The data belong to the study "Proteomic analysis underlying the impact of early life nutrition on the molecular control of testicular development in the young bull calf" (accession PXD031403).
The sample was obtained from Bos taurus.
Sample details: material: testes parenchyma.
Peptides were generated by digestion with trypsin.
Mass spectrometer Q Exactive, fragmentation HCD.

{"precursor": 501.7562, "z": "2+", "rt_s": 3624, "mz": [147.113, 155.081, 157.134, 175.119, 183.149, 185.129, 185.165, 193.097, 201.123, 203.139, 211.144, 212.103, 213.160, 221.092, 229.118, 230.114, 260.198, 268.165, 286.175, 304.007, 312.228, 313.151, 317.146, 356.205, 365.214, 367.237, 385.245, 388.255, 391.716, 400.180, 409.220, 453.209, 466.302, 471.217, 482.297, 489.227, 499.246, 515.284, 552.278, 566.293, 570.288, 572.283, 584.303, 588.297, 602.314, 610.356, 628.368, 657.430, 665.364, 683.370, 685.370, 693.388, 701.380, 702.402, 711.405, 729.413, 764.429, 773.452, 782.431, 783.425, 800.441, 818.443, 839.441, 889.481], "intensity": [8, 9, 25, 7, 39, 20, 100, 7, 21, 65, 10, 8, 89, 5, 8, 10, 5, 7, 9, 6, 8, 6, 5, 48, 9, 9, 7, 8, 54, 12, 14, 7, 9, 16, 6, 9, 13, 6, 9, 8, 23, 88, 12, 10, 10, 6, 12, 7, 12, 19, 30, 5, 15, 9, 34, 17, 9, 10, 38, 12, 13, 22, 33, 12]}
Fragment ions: {"y1 +R": 175.119, "y3 +SF": 409.220, "y4 +Y": 572.283, "y5 +I": 685.370, "y6 +P": 782.431, "y6²⁺": 391.716, "y7 +G": 839.441, "b2 +YG": 221.092, "a2": 193.097, "internal GPI": 268.165}
First choice: YGPIYSFR (firm, 99%)
Explained intensity: 24%; Bond coverage: 6 of 7